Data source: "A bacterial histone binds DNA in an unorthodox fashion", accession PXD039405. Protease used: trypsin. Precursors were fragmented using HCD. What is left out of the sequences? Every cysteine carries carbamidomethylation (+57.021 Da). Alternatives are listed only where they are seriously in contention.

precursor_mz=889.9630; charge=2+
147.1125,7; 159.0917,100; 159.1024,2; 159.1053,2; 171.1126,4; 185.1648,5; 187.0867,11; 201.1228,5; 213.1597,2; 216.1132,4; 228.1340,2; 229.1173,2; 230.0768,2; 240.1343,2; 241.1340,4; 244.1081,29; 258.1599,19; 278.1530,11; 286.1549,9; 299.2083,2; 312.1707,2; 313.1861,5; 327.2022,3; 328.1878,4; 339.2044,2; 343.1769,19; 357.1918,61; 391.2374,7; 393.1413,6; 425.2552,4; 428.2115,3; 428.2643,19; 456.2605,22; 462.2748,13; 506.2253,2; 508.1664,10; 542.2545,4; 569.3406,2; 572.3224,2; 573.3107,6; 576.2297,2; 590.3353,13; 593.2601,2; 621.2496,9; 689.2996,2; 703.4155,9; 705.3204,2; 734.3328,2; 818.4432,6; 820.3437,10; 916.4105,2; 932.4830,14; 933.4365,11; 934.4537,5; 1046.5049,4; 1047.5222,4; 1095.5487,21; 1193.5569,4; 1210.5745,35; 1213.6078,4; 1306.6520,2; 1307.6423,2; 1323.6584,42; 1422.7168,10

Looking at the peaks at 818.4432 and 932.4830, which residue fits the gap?
It works out to 114.0398, which fits asparagine (N) (residue mass 114.0429).

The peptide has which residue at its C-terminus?
K, lysine.

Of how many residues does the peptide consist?
15 residues.

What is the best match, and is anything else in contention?
IGWVIDYNDIQALMK - confident

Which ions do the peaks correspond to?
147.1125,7 y1; 159.0917,100 immonium W; 159.1024,2 ?; 159.1053,2 ?; 171.1126,4 b2; 185.1648,5 internal VI-CO; 187.0867,11 ?; 201.1228,5 internal ID-CO; 213.1597,2 internal VI; 216.1132,4 internal GW-CO; 228.1340,2 ?; 229.1173,2 internal ID; 230.0768,2 internal ND; 240.1343,2 ?; 241.1340,4 ?; 244.1081,29 internal GW; 258.1599,19 internal WV-CO; 278.1530,11 y2; 286.1549,9 internal WV; 299.2083,2 ?; 312.1707,2 ?; 313.1861,5 internal IQA; 327.2022,3 ?; 328.1878,4 internal VID; 339.2044,2 ?; 343.1769,19 internal GWV; 357.1918,61 b3; 391.2374,7 y3; 393.1413,6 internal DYN; 425.2552,4 ?; 428.2115,3 internal DIQA; 428.2643,19 a4; 456.2605,22 b4; 462.2748,13 y4; 506.2253,2 internal IDYN; 508.1664,10 internal DYND; 542.2545,4 ?; 569.3406,2 b5; 572.3224,2 ?; 573.3107,6 y5-NH3; 576.2297,2 ?; 590.3353,13 y5; 593.2601,2 ?; 621.2496,9 ?; 689.2996,2 ?; 703.4155,9 y6; 705.3204,2 ?; 734.3328,2 ?; 818.4432,6 y7; 820.3437,10 ?; 916.4105,2 ?; 932.4830,14 y8; 933.4365,11 ?; 934.4537,5 ?; 1046.5049,4 ?; 1047.5222,4 ?; 1095.5487,21 y9; 1193.5569,4 y10-NH3; 1210.5745,35 y10; 1213.6078,4 ?; 1306.6520,2 ?; 1307.6423,2 ?; 1323.6584,42 y11; 1422.7168,10 y12

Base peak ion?
The ion immonium W accounts for m/z 159.0917: the immonium ion of tryptophan.

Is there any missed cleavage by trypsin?
Missed sites: 0.

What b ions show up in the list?
b2, b3, b4 and b5.

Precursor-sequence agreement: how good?
+2.3 ppm, based on a calculated m/z of 889.9609.